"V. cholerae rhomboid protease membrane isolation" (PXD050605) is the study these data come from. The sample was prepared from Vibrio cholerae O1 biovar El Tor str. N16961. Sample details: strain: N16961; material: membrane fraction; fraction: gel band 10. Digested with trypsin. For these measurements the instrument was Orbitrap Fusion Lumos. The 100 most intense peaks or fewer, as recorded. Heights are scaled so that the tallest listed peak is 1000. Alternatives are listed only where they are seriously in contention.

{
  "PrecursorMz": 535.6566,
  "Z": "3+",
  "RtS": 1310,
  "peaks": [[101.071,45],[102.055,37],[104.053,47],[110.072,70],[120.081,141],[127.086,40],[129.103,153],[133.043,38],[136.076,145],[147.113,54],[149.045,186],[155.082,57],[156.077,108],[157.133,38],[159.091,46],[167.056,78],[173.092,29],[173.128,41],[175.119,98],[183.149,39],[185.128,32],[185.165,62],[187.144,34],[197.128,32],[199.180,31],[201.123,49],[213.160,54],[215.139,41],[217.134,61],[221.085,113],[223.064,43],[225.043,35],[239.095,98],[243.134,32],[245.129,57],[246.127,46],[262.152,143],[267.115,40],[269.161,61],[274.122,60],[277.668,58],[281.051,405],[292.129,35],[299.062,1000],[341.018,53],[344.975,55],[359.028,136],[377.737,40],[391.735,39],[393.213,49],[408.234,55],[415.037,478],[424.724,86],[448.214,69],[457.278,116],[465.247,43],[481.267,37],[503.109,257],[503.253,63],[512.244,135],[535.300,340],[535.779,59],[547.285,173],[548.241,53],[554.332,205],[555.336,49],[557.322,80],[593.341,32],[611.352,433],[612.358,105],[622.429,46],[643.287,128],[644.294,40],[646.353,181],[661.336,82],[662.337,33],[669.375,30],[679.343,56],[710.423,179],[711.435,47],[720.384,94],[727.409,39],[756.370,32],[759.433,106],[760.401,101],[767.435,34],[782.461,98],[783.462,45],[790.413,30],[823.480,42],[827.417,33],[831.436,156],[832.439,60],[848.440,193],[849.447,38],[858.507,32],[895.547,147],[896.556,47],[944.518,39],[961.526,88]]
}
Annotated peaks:
611.352	y7
554.332	y6
710.423	y8
129.103	y1-18
895.547	b8
457.278	y5
612.358	y7 13C
782.461	b7
277.668	y6^2+
147.113	y1
555.336	y6 13C
896.556	b8 13C
622.429	b6
783.462	b7 13C
391.735	b7^2+
133.043	immonium C(cam)
Matches:
* LKGPILC(cam)LVGPPGVGK	almost certain
Chemical formula: C74H129N19O18S; Theoretical neutral mass: 1603.9484 Da; Precursor mass error: -0.2 ppm; Bonds covered: 7 of 15; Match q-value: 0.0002; Species: Vibrio cholerae; Order not shown by the fragments: L1-L6, P12-G15